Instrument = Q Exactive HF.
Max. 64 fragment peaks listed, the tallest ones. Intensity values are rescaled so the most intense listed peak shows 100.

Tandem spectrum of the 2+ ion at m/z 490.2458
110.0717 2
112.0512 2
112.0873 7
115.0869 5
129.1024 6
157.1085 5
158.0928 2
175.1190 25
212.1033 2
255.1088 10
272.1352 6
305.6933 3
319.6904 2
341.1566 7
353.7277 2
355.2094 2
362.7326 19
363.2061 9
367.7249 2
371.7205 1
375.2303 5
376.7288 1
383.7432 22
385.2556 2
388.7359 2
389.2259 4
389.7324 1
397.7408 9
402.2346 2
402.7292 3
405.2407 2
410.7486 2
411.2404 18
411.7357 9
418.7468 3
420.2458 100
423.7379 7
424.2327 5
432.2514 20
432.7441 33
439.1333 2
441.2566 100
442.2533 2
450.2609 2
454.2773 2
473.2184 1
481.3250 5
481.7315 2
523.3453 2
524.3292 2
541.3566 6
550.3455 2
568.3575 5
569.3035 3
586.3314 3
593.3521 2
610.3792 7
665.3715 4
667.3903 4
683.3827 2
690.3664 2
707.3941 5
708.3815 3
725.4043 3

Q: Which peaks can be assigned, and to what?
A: 112.0873 is imm. R-17 | 157.1085 is y1-18 | 158.0928 is y1-17 | 175.1190 is y1 | 255.1088 is b2-17 | 272.1352 is b2 | 305.6933 is y5-98^2 | 341.1566 is b3-98 | 383.7432 is y6-98^2 | 439.1333 is b3 | 441.2566 is prec-98^2 | 481.7315 is prec-17^2 | 523.3453 is y4-18 | 524.3292 is y4-17 | 541.3566 is y4 | 610.3792 is y5-98 | 707.3941 is b6-98

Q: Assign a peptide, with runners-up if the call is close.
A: DRS[Phospho]PLRR
Posterior probability: 99%

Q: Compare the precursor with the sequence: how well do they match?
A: The deviation from the calculated m/z of 490.2453 is +1.0 ppm.

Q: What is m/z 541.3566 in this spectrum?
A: You are looking at y4 at m/z 541.3566, which corresponds to the last 4 residues (PLRR), charge 1+.

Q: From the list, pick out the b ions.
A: b2 and b3.

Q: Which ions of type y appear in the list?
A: y1 and y4.